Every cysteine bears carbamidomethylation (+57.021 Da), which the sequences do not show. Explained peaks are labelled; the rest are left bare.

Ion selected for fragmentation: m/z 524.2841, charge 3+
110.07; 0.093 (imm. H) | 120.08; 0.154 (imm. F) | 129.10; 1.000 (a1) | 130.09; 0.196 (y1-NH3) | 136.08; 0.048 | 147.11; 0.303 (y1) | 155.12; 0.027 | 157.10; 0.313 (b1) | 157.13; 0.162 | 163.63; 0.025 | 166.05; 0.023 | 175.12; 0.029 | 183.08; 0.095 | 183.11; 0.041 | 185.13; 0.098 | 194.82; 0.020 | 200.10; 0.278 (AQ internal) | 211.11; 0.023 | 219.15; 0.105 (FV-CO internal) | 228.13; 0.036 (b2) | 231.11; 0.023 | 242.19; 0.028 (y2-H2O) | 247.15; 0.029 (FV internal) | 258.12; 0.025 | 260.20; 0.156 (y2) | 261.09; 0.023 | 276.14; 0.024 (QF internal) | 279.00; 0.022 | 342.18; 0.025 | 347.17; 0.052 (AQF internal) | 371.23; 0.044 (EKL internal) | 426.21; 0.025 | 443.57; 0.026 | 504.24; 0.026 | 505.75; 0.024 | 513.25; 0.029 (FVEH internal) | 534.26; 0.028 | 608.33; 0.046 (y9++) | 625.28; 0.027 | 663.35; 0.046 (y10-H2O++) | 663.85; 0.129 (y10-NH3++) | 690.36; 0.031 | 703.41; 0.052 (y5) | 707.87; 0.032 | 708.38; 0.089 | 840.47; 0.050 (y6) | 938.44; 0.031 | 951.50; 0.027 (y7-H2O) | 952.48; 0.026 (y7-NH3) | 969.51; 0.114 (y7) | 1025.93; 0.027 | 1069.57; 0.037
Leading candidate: (+43.01)-LAQFVEHWEKLK
Confidence: 99%
Modified residues: carbamylation on the N-terminus | Cleavages seen: 8 of 11 | Source protein: Spectrin alpha chain, erythrocytic 1 (SPTA1, P02549) | Location: 1794-1805 | Organism: Homo sapiens | Precursor neutral mass: 1569.830 Da | Residues whose order the peaks leave open: F4-V5, W8-K10

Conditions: Source species: Homo sapiens. Sample details: material: lung tissue; clinical group: adjacent non-tumor lung; method: label-free LC-MS/MS, Q Exactive, basic reversed-phase fractionation; fraction: bRPLC fraction 02. The enzyme used for digestion was trypsin. Which fragmentation method? HCD.